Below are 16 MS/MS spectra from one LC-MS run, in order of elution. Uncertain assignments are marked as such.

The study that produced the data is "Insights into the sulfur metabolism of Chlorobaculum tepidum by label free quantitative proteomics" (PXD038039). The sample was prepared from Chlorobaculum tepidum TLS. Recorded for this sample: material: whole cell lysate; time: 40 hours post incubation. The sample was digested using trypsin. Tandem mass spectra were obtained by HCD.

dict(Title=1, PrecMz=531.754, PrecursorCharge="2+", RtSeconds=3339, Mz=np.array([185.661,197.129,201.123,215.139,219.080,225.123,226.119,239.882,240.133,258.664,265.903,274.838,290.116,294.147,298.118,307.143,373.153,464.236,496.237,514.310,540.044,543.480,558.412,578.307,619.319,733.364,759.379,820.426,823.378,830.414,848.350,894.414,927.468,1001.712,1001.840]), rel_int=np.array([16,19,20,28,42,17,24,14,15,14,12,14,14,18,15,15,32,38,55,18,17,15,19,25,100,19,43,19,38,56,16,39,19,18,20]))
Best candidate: APAGM[+15.9949]PEFAR
Probability correct: 0.75
Peak labels: internal PAG 226.119, b3 240.133, internal PAGM[+15.9949] 373.153, y9-CH4SO²⁺ 464.236, y9²⁺ 496.237, y5 619.319, y7-CH4SO 759.379, y7 823.378, y8-CH4SO 830.414, y8 894.414, y9-CH4SO 927.468

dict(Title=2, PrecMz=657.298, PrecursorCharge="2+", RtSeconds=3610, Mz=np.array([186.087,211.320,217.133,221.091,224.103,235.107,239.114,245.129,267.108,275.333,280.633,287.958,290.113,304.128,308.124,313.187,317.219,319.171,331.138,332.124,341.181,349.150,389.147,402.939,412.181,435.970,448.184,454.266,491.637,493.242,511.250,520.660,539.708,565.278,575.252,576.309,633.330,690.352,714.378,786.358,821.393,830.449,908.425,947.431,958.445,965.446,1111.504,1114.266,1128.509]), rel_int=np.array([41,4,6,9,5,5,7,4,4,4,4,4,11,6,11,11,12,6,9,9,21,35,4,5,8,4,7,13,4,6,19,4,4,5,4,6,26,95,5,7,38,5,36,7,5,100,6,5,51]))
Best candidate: no confident match

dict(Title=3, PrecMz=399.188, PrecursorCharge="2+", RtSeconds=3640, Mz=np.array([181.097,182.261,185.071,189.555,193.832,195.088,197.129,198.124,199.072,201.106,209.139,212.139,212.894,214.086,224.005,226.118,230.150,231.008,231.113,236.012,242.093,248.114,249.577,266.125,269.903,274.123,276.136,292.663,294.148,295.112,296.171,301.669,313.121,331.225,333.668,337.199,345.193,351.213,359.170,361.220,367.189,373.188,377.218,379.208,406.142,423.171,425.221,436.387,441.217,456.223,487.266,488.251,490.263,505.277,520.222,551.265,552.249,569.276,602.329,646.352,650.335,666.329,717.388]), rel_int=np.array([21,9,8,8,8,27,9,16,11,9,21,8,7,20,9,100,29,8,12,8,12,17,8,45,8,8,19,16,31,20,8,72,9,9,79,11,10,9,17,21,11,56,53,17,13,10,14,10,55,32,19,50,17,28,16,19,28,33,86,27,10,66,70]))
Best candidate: unidentified
Several fragments fit a peptide of similar m/z: IAGHVAGVESVR/3 at m/z 398.89, with y3 361.220, b4 379.208, y4 490.263, y6 646.352, y7 717.388

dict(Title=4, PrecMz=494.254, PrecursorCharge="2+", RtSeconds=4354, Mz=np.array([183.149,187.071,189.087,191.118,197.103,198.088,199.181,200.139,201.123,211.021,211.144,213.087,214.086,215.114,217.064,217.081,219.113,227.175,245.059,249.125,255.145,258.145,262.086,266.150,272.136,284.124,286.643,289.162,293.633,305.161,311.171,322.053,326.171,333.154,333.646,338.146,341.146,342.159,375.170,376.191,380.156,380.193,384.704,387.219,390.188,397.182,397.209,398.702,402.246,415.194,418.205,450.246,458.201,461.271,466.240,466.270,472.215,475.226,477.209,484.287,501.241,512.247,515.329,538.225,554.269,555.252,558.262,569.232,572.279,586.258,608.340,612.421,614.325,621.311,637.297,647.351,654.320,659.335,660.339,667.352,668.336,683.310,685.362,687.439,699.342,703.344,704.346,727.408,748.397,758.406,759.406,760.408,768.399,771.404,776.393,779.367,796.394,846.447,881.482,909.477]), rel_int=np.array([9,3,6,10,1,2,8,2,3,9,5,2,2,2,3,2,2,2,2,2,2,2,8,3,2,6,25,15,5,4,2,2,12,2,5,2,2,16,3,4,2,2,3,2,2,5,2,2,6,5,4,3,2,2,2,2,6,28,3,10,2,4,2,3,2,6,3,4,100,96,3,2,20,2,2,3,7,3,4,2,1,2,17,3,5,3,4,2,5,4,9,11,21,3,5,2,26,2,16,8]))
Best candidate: unassigned

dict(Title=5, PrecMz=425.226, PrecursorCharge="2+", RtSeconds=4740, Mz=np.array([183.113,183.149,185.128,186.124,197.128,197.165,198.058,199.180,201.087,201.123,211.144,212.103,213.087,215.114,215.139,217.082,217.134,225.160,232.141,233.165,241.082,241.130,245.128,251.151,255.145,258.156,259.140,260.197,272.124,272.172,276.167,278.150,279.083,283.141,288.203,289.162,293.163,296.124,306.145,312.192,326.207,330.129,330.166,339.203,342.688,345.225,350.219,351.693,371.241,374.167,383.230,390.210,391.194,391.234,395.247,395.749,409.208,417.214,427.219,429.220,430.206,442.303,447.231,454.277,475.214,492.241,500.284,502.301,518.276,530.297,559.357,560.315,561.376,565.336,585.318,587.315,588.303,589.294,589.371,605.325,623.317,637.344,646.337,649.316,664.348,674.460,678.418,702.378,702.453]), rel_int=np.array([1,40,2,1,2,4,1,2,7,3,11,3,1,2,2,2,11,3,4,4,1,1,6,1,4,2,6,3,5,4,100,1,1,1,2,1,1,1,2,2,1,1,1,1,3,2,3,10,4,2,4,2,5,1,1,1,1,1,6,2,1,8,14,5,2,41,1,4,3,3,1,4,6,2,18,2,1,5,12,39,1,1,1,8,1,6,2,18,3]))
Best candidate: unidentified

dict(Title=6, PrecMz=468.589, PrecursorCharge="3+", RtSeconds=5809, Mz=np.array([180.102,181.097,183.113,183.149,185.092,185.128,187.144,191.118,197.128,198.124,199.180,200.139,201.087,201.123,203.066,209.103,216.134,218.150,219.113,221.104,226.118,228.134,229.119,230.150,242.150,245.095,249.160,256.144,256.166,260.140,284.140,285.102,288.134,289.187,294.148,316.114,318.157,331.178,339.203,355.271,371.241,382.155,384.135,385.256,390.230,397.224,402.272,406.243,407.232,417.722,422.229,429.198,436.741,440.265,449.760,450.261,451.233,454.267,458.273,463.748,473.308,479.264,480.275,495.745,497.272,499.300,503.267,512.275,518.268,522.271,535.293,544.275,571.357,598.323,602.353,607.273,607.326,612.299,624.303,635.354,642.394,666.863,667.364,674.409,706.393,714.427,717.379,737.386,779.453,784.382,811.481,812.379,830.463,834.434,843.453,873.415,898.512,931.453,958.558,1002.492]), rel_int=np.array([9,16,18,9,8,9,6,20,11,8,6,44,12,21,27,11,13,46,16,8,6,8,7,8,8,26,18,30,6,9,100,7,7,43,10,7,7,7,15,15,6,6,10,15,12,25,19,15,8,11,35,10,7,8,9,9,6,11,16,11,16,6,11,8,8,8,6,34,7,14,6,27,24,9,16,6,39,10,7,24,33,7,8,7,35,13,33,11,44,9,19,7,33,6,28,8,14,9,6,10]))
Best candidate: no reliable match

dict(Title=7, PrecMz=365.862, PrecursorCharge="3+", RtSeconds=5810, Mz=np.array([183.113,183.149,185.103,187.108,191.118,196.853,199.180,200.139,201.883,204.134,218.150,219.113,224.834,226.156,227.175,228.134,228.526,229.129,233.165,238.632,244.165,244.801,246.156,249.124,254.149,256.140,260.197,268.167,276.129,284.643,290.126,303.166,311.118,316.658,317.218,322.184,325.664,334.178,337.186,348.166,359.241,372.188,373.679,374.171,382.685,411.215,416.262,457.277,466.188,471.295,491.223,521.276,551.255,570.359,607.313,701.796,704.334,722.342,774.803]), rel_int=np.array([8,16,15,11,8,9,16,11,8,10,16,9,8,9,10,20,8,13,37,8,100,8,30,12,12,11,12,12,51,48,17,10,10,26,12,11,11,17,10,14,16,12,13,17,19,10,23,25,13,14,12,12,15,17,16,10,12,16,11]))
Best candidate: no peptide assigned

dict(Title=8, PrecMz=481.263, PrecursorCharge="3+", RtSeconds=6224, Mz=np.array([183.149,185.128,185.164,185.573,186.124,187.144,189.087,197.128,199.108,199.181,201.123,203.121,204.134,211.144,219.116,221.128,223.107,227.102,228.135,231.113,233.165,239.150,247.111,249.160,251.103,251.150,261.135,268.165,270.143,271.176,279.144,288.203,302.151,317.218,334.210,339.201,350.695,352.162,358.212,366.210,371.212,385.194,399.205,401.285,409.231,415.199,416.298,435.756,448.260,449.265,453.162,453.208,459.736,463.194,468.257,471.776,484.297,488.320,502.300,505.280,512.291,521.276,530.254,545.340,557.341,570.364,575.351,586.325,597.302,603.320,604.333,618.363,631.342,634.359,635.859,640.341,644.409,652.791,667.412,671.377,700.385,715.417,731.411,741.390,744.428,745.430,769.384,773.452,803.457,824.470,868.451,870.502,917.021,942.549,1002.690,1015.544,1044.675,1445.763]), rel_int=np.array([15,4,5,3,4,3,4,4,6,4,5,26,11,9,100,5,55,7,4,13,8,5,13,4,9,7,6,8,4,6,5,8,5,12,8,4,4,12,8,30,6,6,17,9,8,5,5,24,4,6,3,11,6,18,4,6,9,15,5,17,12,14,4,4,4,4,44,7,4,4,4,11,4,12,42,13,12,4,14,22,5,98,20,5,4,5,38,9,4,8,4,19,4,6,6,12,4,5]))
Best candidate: unassigned
Several fragments fit a peptide of similar m/z: SYFTAPEVEKLR/3 at m/z 480.59, with b2 251.103, y2 288.203, y3 416.298, y4 545.340, y5 644.409, y6 773.452, y7 870.502

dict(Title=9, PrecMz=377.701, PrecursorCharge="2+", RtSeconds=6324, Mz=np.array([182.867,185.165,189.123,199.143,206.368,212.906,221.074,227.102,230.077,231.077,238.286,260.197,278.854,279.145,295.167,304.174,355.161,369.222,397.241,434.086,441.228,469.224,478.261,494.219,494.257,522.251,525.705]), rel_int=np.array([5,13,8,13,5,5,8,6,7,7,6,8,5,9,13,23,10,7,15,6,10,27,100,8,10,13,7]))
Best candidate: not identified

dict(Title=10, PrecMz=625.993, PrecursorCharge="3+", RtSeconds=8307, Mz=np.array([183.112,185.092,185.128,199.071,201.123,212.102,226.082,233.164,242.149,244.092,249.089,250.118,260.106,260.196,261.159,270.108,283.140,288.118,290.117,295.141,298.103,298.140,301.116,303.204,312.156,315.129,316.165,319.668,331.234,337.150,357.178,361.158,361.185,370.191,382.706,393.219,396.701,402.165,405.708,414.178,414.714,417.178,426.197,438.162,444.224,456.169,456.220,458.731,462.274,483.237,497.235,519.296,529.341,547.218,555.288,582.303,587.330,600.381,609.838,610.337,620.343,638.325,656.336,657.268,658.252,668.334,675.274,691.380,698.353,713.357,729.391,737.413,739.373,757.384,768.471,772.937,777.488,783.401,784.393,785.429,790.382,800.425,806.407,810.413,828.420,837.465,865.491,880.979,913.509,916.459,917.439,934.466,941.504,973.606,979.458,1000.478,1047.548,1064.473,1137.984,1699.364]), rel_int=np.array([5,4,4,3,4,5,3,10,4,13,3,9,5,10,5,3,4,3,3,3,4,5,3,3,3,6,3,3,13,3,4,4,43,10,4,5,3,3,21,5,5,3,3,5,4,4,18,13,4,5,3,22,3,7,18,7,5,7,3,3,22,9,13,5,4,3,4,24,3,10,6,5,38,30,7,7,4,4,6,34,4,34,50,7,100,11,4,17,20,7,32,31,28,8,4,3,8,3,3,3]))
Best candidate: unidentified
Several fragments fit a peptide of similar m/z: RPSDVTTAIQDATGMALK/3 at m/z 625.66, with y2 260.196, y3 331.234, b4 456.220, y4 462.274, y5 519.296, b5 555.288, y6 620.343, b6 656.336, y7 691.380, b7 757.384, y8 806.407, b8 828.420, y9 934.466, b9 941.504, y10 1047.548

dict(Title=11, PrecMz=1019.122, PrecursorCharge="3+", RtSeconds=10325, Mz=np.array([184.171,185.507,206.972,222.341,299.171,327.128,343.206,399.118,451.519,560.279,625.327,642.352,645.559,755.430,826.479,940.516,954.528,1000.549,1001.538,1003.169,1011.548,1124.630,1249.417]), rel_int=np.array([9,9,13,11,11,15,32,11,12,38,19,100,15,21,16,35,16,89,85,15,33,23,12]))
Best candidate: no confident match

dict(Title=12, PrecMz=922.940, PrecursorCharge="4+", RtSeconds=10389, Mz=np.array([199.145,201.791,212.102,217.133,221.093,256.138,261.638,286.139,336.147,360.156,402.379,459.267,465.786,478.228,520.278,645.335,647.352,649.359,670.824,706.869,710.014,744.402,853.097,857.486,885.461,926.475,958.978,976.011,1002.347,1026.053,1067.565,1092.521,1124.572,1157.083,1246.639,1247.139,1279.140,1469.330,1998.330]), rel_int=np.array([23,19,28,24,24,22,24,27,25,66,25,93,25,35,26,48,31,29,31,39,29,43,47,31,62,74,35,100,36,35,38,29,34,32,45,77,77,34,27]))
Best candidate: not identified
Several fragments fit a peptide of similar m/z: GYKEEGTTTTPFDM[+15.9949]VVM[+15.9949]NELDRFHLVADVANR/4 at m/z 922.69, with b2 221.093, y4 459.267, b4 478.228, y6 645.335, y7 744.402, y8 857.486

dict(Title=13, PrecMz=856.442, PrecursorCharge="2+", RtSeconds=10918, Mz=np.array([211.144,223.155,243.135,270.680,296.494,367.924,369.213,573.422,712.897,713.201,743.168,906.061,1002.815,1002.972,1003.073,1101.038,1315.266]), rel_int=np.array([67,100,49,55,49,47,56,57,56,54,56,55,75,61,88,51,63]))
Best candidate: unknown

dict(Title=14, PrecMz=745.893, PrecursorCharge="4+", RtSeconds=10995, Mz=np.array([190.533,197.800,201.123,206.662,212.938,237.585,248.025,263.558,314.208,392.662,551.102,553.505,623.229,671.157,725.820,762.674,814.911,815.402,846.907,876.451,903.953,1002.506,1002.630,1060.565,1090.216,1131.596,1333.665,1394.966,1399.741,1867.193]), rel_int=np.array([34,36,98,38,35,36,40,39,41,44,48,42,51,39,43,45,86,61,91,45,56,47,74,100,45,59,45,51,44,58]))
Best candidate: unidentified

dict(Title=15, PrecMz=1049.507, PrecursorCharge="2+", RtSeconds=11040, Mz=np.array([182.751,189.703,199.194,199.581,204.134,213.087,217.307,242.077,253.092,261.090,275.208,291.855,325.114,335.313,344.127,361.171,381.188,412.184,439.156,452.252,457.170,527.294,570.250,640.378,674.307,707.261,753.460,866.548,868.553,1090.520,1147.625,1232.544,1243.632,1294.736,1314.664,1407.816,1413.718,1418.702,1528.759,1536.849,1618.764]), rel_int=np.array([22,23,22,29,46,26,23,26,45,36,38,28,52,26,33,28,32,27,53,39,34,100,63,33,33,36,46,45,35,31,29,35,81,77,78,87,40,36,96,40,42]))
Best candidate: unassigned

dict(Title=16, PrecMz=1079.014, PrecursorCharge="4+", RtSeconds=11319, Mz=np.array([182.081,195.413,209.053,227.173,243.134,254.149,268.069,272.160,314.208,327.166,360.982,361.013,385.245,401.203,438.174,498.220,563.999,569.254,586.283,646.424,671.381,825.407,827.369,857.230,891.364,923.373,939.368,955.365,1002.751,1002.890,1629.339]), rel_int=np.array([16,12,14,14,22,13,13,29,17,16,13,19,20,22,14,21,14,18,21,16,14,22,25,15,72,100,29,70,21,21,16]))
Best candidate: no confident match